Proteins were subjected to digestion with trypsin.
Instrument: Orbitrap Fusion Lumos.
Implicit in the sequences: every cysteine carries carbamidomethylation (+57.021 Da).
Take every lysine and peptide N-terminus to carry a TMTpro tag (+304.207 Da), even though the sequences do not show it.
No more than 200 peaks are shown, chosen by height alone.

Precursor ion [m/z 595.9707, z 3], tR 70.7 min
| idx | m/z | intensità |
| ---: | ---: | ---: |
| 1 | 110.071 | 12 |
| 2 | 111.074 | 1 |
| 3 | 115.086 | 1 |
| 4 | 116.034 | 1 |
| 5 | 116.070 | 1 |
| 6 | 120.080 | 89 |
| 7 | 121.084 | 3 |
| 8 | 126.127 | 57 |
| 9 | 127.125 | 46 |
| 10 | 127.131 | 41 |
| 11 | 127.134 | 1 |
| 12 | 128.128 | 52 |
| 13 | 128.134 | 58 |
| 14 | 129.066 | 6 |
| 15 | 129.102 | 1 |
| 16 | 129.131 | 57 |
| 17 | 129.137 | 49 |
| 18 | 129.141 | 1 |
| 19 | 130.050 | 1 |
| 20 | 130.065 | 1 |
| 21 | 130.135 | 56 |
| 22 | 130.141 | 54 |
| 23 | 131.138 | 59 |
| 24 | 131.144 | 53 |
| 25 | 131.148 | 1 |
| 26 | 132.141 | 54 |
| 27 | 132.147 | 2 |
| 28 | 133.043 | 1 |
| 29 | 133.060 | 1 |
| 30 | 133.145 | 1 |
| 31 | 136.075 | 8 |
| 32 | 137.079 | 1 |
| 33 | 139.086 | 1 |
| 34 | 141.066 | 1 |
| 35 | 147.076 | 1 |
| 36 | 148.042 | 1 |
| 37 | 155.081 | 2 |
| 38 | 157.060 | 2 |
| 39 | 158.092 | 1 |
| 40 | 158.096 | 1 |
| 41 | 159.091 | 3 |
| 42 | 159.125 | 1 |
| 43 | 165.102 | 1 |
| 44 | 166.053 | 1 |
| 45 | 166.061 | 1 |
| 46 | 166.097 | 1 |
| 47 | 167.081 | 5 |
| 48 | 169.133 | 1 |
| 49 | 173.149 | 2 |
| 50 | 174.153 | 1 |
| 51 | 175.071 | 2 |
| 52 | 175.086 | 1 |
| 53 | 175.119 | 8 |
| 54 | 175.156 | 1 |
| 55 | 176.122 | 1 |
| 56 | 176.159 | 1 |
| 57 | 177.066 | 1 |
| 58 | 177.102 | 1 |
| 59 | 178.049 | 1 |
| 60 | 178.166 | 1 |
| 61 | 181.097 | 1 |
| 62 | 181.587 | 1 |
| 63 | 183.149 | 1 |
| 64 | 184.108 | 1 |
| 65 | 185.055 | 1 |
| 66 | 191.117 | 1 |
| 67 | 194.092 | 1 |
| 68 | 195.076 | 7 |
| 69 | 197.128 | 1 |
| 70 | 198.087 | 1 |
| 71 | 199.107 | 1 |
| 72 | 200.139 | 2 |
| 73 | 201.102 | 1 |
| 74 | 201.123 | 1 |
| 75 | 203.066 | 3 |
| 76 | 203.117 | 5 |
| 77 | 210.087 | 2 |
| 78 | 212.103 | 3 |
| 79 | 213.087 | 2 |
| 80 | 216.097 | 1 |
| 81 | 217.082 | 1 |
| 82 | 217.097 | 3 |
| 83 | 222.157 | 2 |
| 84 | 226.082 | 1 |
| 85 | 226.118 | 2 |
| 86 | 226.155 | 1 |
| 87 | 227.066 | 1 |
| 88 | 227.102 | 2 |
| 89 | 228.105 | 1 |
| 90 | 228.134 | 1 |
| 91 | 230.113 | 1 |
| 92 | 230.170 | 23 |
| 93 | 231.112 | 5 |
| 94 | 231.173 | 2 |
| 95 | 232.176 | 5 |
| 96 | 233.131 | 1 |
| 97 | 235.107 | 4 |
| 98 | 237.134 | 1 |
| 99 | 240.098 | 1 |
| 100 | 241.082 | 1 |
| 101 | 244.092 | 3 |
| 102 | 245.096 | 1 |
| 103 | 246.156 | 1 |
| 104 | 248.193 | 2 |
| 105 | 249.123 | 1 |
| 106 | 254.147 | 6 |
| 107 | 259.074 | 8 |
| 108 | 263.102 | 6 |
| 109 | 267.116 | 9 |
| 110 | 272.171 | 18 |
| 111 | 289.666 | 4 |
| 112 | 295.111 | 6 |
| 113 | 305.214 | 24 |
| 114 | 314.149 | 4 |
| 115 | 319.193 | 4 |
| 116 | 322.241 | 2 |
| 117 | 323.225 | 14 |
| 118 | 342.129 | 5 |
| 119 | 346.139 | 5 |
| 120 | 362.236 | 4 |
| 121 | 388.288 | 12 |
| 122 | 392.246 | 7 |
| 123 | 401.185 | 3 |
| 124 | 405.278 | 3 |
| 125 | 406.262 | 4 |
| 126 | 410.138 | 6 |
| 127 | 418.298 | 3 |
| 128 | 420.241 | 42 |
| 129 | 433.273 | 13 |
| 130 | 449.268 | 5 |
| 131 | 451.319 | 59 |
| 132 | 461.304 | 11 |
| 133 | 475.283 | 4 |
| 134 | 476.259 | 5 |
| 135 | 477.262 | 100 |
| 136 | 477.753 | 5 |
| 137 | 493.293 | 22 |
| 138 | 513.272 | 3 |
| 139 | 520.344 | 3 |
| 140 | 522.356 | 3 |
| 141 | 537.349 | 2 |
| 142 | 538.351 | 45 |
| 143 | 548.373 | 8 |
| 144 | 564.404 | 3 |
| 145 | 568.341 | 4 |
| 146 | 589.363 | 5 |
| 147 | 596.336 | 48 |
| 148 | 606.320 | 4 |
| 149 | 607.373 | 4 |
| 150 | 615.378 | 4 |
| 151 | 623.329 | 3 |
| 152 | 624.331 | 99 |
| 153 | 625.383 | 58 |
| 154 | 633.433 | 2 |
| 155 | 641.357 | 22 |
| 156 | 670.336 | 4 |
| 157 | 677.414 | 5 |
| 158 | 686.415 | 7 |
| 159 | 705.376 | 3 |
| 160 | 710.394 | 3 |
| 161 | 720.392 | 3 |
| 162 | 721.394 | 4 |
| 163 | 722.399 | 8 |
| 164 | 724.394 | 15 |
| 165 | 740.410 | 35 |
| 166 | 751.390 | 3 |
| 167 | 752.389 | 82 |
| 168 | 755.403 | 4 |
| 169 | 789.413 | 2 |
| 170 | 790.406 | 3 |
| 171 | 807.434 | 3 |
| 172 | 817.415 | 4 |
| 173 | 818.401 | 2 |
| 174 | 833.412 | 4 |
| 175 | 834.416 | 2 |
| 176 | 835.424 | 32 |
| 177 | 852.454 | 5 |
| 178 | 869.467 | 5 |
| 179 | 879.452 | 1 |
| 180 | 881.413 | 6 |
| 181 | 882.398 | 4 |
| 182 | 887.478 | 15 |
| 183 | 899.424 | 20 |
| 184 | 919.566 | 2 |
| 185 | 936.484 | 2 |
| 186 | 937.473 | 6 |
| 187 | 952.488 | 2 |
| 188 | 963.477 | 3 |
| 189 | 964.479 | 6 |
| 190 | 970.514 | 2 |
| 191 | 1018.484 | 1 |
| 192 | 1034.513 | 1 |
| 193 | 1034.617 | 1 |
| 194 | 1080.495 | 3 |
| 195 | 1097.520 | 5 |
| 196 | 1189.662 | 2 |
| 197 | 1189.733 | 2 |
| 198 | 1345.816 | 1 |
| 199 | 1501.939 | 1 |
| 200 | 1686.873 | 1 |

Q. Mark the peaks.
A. b2 (477.262); b3 (624.331); F immonium (120.080); b4 (752.389); reporter ion (131.138); y1 (451.319); reporter ion (128.134); y3 (625.383); reporter ion (126.127); reporter ion (129.131); reporter ion (130.135); reporter ion (130.141); reporter ion (132.141); reporter ion (131.144); reporter ion (128.128); reporter ion (129.137); reporter ion (127.125); y2 (538.351); b1 (420.241); reporter ion (127.131); y4 (740.410); b5-CH4SO (835.424); intact tag (305.214); b5 (899.424); y5 (887.478); a4 (724.394); internal-M(ox)F-CO (267.116); y4-H2O (722.399); a1 (392.246); internal-M(ox)F (295.111); internal-FD (263.102); b5-H2O (881.413); internal-M(ox)FD (410.138); a2 (449.268); y5-H2O (869.467); b7-CH4SO (1097.520); b5-NH3 (882.398); y3-H2O (607.373); internal-FD-CO (235.107); b3-H2O (606.320); y2-H2O (520.344); F immonium isotope (121.084); internal-DS (203.066); internal-SS (175.071); y6-CH4SO (970.514); internal-SS-H2O (157.060); reporter ion (132.147); reporter ion (133.145); reporter ion (129.141); reporter ion (131.148); internal-SS-CO (147.076); reporter ion (127.134); y6 (1034.513); internal-DS-H2O (185.055)

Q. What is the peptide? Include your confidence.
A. N(deam)GFQM(ox)FDSSK [99%]

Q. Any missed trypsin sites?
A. The peptide contains none.

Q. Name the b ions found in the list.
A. b1, b2, b3, b4 and b5.

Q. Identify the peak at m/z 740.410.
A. Ion y4 is the peak at m/z 740.410: the last 4 residues (DSSK), charge 1+.